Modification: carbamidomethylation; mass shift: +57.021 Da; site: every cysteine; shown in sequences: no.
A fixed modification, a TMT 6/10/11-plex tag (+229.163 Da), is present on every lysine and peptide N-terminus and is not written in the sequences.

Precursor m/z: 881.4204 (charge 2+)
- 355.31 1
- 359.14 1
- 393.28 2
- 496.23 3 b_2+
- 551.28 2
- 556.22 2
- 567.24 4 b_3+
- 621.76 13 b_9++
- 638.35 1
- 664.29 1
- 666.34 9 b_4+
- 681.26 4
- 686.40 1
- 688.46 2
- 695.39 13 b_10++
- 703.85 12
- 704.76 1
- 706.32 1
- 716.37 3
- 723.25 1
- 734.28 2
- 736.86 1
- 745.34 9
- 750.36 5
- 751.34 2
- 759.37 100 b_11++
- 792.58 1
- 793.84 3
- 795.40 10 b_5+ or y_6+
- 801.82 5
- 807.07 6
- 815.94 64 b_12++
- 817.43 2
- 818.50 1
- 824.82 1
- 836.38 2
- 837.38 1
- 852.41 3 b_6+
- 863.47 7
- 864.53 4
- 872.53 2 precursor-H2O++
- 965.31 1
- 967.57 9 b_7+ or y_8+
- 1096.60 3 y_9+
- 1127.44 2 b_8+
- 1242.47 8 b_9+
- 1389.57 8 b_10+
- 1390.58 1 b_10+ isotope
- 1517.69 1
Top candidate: EHAVEGDCDFQLL
Conf.: very strong, 98%
Modifications: only the fixed ones; Calculated mass: 1760.8242 Da; Precursor mass error: +1.1 ppm; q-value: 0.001; Measured neutral mass: 1760.826 Da; Specificity: one end was not made by the enzyme

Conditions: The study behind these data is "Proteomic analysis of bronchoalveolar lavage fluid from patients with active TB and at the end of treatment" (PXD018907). This one is from Homo sapiens. Conditions of this sample: material: bronchoalveolar lavage fluid supernatant; mixed groups: active TB pretreatment and end of treatment in one TMT set; extract: albumin and IgG depleted, C18 StageTip fractionated peptides; fraction: fraction 1. Protein cleavage by trypsin. Mass spectrometer Orbitrap Fusion Lumos, fragmentation CID. Fragment masses are of low resolution, good to about 0.5 m/z.